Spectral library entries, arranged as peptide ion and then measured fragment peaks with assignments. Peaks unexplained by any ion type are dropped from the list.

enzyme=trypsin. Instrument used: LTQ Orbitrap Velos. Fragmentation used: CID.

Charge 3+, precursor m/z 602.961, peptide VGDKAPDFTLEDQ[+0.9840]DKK
(257.196, 12) "y2-H2O"
(275.207, 63) "y2"
(373.171, 8) "y6-H2O²⁺"
(382.175, 6) "y6²⁺"
(390.234, 8) "y3"
(400.219, 18) "b4"
(438.719, 20) "y7²⁺"
(453.246, 7) "b5-H2O"
(457.223, 19) "b9-H2O²⁺"
(466.229, 19) "b9²⁺"
(471.255, 29) "b5"
(489.242, 17) "y8²⁺"
(512.592, 7) "y13³⁺"
(513.765, 15) "b10-H2O²⁺"
(519.277, 18) "y4"
(522.769, 6) "b10²⁺"
(550.932, 19) "y14³⁺"
(553.772, 12) "y9-H2O²⁺"
(562.775, 53) "y9²⁺"
(569.939, 54) "y15³⁺"
(634.303, 37) "y5"
(644.805, 12) "b12²⁺"
(668.814, 30) "y11²⁺"
(683.334, 40) "b7"
(704.335, 48) "y12²⁺"
(745.331, 15) "y6-H2O"
(757.833, 16) "b14-H2O²⁺"
(763.344, 73) "y6"
(766.839, 100) "b14²⁺"
(768.378, 19) "y13²⁺"
(825.890, 11) "y14²⁺"
(830.403, 28) "b8"
(830.889, 10) "b15²⁺"
(854.404, 25) "y15²⁺"
(876.429, 38) "y7"
(913.436, 18) "b9-H2O"
(931.450, 41) "b9"
(977.485, 9) "y8"
(1044.534, 12) "b10"
(1173.575, 6) "b11"
Posterior probability: 99%

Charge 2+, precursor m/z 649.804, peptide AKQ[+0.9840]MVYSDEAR
(200.138, 7) "b2"
(246.155, 16) "y2"
(311.170, 7) "b3-H2O"
(329.180, 13) "b3"
(357.186, 1) "y3-H2O"
(360.157, 3) "Q[+0.9840]MV internal"
(375.197, 18) "y3"
(389.184, 1) "KQ[+0.9840]M internal"
(442.211, 1) "b4-H2O"
(460.220, 14) "b4"
(488.253, 3) "KQ[+0.9840]MV internal"
(490.224, 9) "y4"
(531.294, 3) "a5"
(541.280, 4) "b5-H2O"
(559.289, 46) "b5"
(577.255, 32) "y5"
(614.284, 9) "y10²⁺"
(694.357, 1) "a6"
(704.346, 2) "b6-H2O"
(722.354, 16) "b6"
(740.318, 100) "y6"
(809.385, 5) "b7"
(839.386, 40) "y7"
(924.409, 13) "b8"
(970.427, 38) "y8"
(1053.454, 18) "b9"
(1081.455, 5) "y9-H2O"
(1099.469, 61) "y9"
(1124.496, 3) "b10"
Posterior probability: 99%

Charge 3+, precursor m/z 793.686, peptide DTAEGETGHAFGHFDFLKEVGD
(270.108, 10) "b3-H2O"
(417.159, 12) "b4"
(547.272, 7) "y5"
(585.209, 7) "b6-H2O"
(603.221, 7) "b6"
(632.301, 8) "y11²⁺"
(655.774, 22) "b13²⁺"
(697.983, 21) "y19³⁺"
(705.835, 8) "y12²⁺"
(721.663, 67) "y20³⁺"
(729.301, 21) "b14²⁺"
(755.344, 24) "y21³⁺"
(807.426, 12) "y7"
(838.398, 27) "y15²⁺"
(860.349, 9) "b16²⁺"
(888.920, 37) "y16²⁺"
(916.896, 15) "b17²⁺"
(922.450, 20) "y8"
(953.443, 11) "y17²⁺"
(972.951, 7) "y18-H2O²⁺"
(980.949, 9) "b18²⁺"
(981.952, 100) "y18²⁺"
(1036.958, 8) "b19-NH3²⁺"
(1037.472, 17) "y19-H2O²⁺"
(1046.473, 47) "y19²⁺"
(1069.515, 21) "y9"
(1081.991, 35) "y20²⁺"
(1094.998, 9) "b20²⁺"
(1116.454, 7) "b11"
Posterior probability: 99%